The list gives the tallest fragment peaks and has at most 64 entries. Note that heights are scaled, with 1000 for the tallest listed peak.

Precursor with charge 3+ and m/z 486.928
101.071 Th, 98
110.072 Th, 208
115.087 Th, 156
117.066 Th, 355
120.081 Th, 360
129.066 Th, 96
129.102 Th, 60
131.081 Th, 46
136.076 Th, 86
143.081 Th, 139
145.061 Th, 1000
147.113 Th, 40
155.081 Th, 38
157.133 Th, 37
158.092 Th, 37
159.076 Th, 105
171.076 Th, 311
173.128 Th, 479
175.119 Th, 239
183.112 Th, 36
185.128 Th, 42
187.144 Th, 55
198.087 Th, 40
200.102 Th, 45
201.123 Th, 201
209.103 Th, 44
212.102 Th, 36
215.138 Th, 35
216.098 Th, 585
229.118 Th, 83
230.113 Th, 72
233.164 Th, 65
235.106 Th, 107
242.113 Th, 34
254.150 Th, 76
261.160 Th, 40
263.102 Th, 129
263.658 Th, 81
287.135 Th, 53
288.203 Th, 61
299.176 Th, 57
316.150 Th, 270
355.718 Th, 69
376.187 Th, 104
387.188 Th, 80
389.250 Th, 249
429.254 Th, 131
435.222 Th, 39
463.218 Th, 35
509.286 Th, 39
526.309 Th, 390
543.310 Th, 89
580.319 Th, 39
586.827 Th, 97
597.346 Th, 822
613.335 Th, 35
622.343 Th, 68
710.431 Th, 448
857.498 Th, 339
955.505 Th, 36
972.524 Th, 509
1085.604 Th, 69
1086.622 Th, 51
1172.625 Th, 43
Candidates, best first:
1. SGAASLDFLAHTLR (prob. 0.99)
Mods: none
Molecular formula: C64H103N19O20
Share of listed intensity explained: 92%
Precursor neutral mass: 1457.762 Da
Order not fixed by the main ion series: S1-G2
Peak assignments:
- 101.07: internal GA-CO
- 110.07: immonium H
- 115.09: internal AA-CO
- 117.07: a2
- 120.08: immonium F
- 129.07: internal GA
- 131.08: internal AS-CO
- 143.08: internal AA
- 145.06: b2
- 157.13: internal LA-CO
- 158.09: y1-NH3
- 159.08: internal AS
- 173.13: internal SL-CO
- 175.12: y1
- 183.11: internal SL-H2O
- 185.13: internal LA
- 187.14: internal TL-CO
- 198.09: b3-H2O
- 200.10: internal GAA
- 201.12: internal SL
- 209.10: internal AH
- 212.10: internal AAS-H2O
- 215.14: internal TL
- 216.10: b3
- 229.12: internal LD
- 230.11: internal AAS
- 233.16: internal FL-CO
- 235.11: internal DF-CO
- 261.16: internal FL
- 263.10: internal DF
- 263.66: y4++
- 287.14: b4
- 288.20: y2
- 299.18: y5++
- 316.15: internal SLD
- 355.72: y6++
- 376.19: internal LDF
- 387.19: internal ASLD
- 389.25: y3
- 429.25: y7++
- 463.22: internal SLDF
- 509.29: y4-NH3
- 526.31: y4
- 543.31: y9++
- 580.32: y5-NH3
- 586.83: y10++
- 597.35: y5
- 613.34: y11-H2O++
- 622.34: y11++
- 710.43: y6
- 857.50: y7
- 955.51: y8-NH3
- 972.52: y8
- 1085.60: y9

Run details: organism=Drosophila melanogaster. Protein digestion was performed with trypsin. Run on Q Exactive, fragmented with HCD.